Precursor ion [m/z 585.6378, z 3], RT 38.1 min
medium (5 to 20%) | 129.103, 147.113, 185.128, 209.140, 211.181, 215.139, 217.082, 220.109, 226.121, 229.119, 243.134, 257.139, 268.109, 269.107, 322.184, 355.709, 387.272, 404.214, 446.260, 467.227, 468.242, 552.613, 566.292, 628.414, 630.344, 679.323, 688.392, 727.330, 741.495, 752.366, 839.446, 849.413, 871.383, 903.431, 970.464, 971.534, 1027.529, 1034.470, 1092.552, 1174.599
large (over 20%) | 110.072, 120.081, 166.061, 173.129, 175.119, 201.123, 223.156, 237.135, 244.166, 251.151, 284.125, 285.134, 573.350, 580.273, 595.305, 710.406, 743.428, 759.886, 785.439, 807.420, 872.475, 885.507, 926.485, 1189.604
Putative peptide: VHSELPGEVPLELGEK with a sodium ion in place of a proton (+21.982 Da); the site is not settled
Conf.: 90%
Source protein: Involucrin (IVL, A0ABI0P6Q9); Taxon: Bos taurus; Neutral mass: 1753.892 Da
Assigned peaks: 110.07 is H immonium | 129.10 is y1-H2O | 147.11 is y1 | 209.14 is a2 | 237.14 is b2 | 446.26 is y4 | 467.23 is int HSEL | 552.61 is y15³⁺ | 566.29 is b5 | 595.31 is y11²⁺ | 688.39 is y6 | 759.89 is y14²⁺ | 785.44 is y7 | 871.38 is b8 | 970.46 is b9 | 1092.55 is y10 | 1189.60 is y11

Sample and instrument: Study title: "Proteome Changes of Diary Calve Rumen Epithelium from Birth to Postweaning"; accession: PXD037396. The specimen is from Bos taurus. Conditions of this sample: strain: Holstein; material: rumen epithelium. The proteins had been digested by trypsin. Instrument = Q Exactive HF; fragmentation = HCD.